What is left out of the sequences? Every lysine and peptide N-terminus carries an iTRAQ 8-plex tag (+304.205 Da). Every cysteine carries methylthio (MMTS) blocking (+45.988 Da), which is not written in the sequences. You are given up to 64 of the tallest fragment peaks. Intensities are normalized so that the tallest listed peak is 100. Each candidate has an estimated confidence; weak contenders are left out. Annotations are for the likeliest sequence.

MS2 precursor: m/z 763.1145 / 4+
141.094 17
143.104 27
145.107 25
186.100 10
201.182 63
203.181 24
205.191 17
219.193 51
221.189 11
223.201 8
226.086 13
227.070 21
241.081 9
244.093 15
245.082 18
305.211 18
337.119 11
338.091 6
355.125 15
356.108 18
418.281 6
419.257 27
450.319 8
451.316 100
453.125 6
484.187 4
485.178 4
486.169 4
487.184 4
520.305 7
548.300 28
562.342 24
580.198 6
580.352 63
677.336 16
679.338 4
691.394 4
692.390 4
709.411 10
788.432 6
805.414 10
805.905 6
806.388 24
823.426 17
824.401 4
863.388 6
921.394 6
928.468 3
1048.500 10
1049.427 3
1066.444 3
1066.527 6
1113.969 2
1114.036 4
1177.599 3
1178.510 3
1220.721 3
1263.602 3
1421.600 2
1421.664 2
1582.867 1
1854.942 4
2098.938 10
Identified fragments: 451.32 y1 +K, 580.35 y2 +E, 709.41 y3 +E, 1066.53 y6 +DQN, 419.26 b1 +N, 548.30 b2 +E, 677.34 b3 +E, 806.39 b4 +E, 921.39 b5 +D, 805.91 b8^2 +QKE, 2098.94 b12, 562.34 y2-H2O, 691.39 y3-H2O, 692.39 y3-NH3, 1114.04 y13-NH3^2, 520.31 a2, 305.21 whole tag
Peptide matches:
* NEEEDQKEDEEDQNEEK	99%
PTMs: only the fixed ones | Calculated monoisotopic mass: 3048.4412 Da | From protein: High mobility group nucleosome-binding domain-containing protein 5 (HMGN5, P82970) | Protein positions: 125-141 | Organism: Homo sapiens | Order taken from the database: Q6-E8, D9-E11, Q13-N14

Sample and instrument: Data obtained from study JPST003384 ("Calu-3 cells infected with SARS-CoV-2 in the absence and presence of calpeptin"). Sample origin: Homo sapiens. Recorded for this sample: strain: Calu-3; material: cells. Digestion was done with trypsin. Mass spectrometer: TripleTOF 5600.